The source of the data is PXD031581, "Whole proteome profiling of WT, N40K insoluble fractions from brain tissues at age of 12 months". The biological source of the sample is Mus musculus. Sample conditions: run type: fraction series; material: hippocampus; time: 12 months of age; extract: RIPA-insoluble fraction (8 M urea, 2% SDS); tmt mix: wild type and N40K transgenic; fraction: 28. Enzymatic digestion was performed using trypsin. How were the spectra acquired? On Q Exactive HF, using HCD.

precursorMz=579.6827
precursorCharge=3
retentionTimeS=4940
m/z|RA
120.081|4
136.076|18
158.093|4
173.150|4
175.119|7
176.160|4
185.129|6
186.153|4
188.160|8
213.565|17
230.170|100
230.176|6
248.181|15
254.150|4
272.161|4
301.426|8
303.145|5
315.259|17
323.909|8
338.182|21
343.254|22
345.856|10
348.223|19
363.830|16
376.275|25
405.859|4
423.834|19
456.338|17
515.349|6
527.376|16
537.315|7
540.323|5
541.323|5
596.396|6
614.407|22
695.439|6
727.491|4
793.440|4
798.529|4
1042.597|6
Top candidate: (+229.16)-LLASIAEDYRK(+229.16)
Estimated confidence: firm, 99%
Molecular formula: C73[13C]8H135N17[15N]2O22; Theoretical neutral mass: 1736.0238 Da; Matched intensity: 62%; Precursor neutral mass: 1736.026 Da
Peak identities:
136.08 → imm(Y)
230.17 → cleaved tag
254.15 → LAS-H2O internal
272.16 → LAS internal
315.26 → a1
343.25 → b1
348.22 → y3²⁺
376.28 → y1
456.34 → b2
515.35 → y2-NH3
527.38 → b3
596.40 → b4-H2O
614.41 → b4
695.44 → y3
727.49 → b5
793.44 → y4-NH3
798.53 → b6
1042.60 → b8